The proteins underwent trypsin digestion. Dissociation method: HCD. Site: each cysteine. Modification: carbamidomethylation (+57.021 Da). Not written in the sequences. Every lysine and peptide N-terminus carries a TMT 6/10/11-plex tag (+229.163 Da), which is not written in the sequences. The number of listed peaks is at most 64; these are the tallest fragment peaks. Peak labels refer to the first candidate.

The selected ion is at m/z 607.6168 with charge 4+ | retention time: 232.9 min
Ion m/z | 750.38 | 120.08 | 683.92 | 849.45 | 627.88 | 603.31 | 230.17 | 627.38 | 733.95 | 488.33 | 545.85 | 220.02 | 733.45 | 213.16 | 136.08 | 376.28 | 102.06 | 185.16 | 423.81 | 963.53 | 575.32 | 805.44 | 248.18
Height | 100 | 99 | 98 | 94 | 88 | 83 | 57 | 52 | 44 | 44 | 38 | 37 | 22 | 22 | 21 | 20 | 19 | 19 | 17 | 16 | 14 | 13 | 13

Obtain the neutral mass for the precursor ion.
Mass (neutral) 2426.438 Da, computed as (m/z − 1.00728) × 4.

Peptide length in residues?
A total of 16 residues.

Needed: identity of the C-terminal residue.
It is lysine (K).

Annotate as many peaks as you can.
y1: 376.28
y3++: 423.81
y4++: 488.33
y5++: 545.85
y6++: 627.38
y7++: 683.92
y8++: 733.45
b5: 603.31
b6: 750.38
b7: 849.45
a5: 575.32
VL-CO internal: 185.16
VL internal: 213.16
immonium E: 102.06
immonium F: 120.08
immonium Y: 136.08
cleaved tag: 230.17

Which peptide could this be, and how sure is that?
GMGGAFVLVLYDEIKK (high, 99%)

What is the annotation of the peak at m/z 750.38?
Peak m/z 750.38 -> b6: the first 6 residues (GMGGAF), charge 1+.

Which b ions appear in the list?
b5, b6 and b7.

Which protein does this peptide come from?
ADP/ATP translocase 1 (Slc25a4, P48962), residues 281 to 296 (not unique: other genes encoding it, 1).